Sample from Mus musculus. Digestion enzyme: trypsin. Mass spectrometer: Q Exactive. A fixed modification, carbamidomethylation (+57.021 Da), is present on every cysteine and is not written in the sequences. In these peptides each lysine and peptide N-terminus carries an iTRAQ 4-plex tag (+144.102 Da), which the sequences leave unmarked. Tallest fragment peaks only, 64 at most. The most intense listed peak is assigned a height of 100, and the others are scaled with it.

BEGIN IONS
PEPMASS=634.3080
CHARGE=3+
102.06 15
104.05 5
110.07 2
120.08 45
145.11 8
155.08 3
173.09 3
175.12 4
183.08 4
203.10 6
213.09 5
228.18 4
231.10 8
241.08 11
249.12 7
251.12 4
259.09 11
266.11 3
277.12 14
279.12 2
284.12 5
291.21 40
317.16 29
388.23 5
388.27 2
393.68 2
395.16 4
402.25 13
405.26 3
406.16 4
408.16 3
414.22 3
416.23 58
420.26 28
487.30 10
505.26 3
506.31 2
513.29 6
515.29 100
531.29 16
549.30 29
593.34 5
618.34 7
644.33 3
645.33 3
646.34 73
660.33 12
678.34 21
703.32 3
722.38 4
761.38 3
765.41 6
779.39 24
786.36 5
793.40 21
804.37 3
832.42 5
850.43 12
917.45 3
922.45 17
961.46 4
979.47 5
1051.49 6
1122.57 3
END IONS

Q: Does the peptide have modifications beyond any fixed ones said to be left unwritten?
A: Negative.

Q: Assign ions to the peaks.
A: y1 +K (291.21) | y2 +E (420.26) | y3 +E (549.30) | y4 +E (678.34) | y5 +T (779.39) | y6 +A (850.43) | y7 +E (979.47) | b2 +GD (317.16) | b3 +V (416.23) | b4 +V (515.29) | b5 +M (646.34) | b6 +F (793.40) | b7 +E (922.45) | b8 +E (1051.49) | y2-H2O (402.25) | y3-H2O (531.29) | y4-H2O (660.33) | y5-H2O (761.38) | y6-H2O (832.42) | y7-H2O (961.46) | a3 (388.23) | a4 (487.30) | a5 (618.34) | a6 (765.41) | internal AT-H2O (155.08) | internal AT (173.09) | internal TE-CO (203.10) | internal TE-H2O (213.09) | internal TE (231.10) | internal EE-H2O (241.08) | internal FE-CO (249.12) | internal MF-CO (251.12) | internal EE (259.09) | internal FE (277.12) | internal MF (279.12) | internal FEE (406.16) | internal MFE (408.16) | immonium E (102.06) | immonium M (104.05) | immonium F (120.08) | cleaved tag (145.11)

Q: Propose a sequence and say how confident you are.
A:
1. GDVVMFEEATEEEK (confidence 0.99)